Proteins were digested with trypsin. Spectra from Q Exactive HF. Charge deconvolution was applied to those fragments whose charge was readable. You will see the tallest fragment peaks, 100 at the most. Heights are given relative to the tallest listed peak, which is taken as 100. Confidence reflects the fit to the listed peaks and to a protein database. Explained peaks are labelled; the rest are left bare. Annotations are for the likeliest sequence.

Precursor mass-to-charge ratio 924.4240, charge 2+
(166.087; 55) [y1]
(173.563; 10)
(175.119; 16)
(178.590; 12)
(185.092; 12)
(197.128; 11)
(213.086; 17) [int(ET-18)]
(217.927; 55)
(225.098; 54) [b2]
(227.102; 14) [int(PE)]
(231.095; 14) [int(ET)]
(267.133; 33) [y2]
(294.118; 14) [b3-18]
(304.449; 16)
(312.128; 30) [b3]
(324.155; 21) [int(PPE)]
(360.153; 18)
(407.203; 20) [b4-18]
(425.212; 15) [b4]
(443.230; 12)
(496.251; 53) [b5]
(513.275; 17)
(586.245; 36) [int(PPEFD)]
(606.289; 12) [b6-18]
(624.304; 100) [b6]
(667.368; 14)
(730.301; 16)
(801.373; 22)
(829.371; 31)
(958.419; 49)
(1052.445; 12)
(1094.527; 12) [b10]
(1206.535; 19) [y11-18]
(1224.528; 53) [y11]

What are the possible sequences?
- SHSLAQPPEFDSGVETF (99%)

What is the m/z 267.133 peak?
Peak m/z 267.133 -> y2: the last 2 residues (TF), charge 1+.